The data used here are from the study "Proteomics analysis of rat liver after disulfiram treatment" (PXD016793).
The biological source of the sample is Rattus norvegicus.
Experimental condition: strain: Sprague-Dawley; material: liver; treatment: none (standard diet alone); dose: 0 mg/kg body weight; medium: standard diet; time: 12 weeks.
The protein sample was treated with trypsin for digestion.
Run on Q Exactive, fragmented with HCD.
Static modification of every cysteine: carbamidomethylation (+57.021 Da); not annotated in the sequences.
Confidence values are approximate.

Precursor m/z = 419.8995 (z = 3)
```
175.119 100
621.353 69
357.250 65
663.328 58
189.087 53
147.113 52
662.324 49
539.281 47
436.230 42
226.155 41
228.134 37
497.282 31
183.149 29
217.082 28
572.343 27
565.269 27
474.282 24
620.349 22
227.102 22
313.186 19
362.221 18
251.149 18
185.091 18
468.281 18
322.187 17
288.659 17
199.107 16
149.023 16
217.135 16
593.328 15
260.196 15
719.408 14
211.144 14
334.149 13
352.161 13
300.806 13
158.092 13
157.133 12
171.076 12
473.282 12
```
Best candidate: KPSPEFSQPLK [0.99]
Calculated mass: 1256.6765 Da
Bond coverage: 7 of 10
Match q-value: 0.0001
Source protein: Thioredoxin-related transmembrane protein 1 (Tmx1, A0A8I6A1Z5)
Neutral mass: 1256.677 Da
Peak identities: 147.113 y1; 260.196 y2; 357.250 y3; 572.343 y5; 719.408 y6; 226.155 b2; 313.186 b3; 539.281 b5; 468.281 y4-17